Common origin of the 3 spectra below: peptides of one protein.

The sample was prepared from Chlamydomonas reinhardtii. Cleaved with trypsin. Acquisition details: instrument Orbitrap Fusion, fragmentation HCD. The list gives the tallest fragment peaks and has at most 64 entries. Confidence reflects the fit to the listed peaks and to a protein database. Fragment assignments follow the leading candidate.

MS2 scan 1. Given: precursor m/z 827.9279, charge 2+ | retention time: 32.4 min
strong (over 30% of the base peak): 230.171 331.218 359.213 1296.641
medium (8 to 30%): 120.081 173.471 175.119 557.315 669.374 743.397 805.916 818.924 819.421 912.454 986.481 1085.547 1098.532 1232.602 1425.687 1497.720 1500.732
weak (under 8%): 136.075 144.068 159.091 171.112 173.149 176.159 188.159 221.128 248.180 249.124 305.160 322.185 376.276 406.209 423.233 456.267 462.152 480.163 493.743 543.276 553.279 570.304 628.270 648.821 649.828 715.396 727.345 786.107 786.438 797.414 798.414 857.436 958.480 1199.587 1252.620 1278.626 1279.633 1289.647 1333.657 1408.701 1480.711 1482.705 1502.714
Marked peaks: 120.08 -> imm. F; 159.09 -> imm. W; 175.12 -> y1; 221.13 -> internal FT-CO; 230.17 -> cleaved tag; 249.12 -> internal FT; 305.16 -> y2-NH3; 322.19 -> y2; 331.22 -> a1; 359.21 -> b1; 406.21 -> y3-NH3; 423.23 -> y3; 456.27 -> b2; 553.28 -> y4-NH3; 557.32 -> b3; 570.30 -> y4; 628.27 -> internal PTWNE; 648.82 -> y10²⁺; 669.37 -> y5; 715.40 -> a4; 727.35 -> internal PTWNEV; 743.40 -> b4; 798.41 -> y6; 818.92 -> precursor-H2O²⁺; 819.42 -> precursor-NH3²⁺; 857.44 -> b5; 912.45 -> y7; 958.48 -> a6; 986.48 -> b6; 1085.55 -> b7; 1098.53 -> y8; 1199.59 -> y9; 1232.60 -> b8; 1278.63 -> y10-H2O; 1279.63 -> y10-H2O isotope; 1296.64 -> y10; 1333.66 -> b9; 1480.71 -> b10
Proposed peptide: (tmt)-EPTWNEVFTFR (confident)

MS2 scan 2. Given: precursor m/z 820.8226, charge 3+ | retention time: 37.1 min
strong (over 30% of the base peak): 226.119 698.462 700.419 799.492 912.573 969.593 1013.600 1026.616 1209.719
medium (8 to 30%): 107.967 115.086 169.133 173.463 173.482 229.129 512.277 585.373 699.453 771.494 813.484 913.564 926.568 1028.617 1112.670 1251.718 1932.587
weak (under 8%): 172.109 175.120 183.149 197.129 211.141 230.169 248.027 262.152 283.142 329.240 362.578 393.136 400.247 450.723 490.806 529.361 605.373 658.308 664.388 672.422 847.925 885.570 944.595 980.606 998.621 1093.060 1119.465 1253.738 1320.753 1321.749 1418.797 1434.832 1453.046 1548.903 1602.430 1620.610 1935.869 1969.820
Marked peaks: 169.13 -> internal PV-CO; 175.12 -> y1; 197.13 -> internal PV; 226.12 -> internal PQ; 230.17 -> cleaved tag; 262.15 -> y2; 283.14 -> internal GPQ; 329.24 -> b1; 529.36 -> b3; 585.37 -> y5; 672.42 -> a5; 698.46 -> y6; 700.42 -> b5; 771.49 -> a6; 799.49 -> b6; 813.48 -> y7; 912.57 -> b7; 926.57 -> y8; 969.59 -> b8; 998.62 -> a9; 1013.60 -> y9; 1026.62 -> b9; 1112.67 -> y10; 1209.72 -> y11; 1251.72 -> b11; 1320.75 -> y12-NH3; 1321.75 -> y12-NH3 isotope; 1434.83 -> y13
Proposed peptide: (tmt)-VSLGNVLGGPQPVSLDIPLISR (confident)

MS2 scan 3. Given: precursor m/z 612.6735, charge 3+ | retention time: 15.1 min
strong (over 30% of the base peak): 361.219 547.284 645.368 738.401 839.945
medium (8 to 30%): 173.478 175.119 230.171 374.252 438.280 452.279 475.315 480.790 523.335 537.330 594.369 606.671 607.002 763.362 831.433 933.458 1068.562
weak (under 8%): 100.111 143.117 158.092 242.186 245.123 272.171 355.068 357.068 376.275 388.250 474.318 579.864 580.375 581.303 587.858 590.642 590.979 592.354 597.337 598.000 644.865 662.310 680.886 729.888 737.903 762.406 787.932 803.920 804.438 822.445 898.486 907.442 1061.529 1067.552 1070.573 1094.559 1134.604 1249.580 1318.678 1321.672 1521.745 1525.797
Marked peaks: 158.09 -> y1-NH3; 175.12 -> y1; 230.17 -> cleaved tag; 245.12 -> y2-NH3; 361.22 -> y3; 388.25 -> b3²⁺; 452.28 -> b4²⁺; 480.79 -> b5²⁺; 537.33 -> b6²⁺; 547.28 -> y5; 587.86 -> b7²⁺; 606.67 -> precursor-H2O³⁺; 607.00 -> precursor-NH3³⁺; 645.37 -> b8²⁺; 662.31 -> y6; 680.89 -> b9²⁺; 729.89 -> b10-NH3²⁺; 738.40 -> b10²⁺; 763.36 -> y7; 787.93 -> b11²⁺; 822.45 -> b12-H2O²⁺; 933.46 -> y9; 1061.53 -> y10; 1249.58 -> y12
Proposed peptide: (tmt)-K(tmt)GMQGLTDADVSR (confident)

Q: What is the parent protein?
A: Uncharacterized protein (CHLRE_17g705000v5, A8IPQ9).

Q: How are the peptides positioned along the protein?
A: EPTWNEVFTFR (57-67), VSLGNVLGGPQPVSLDIPLISR (96-117), KGMQGLTDADVSR (504-516).

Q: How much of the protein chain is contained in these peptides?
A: The peptides cover 46 of the 613 residues, i.e. 8%.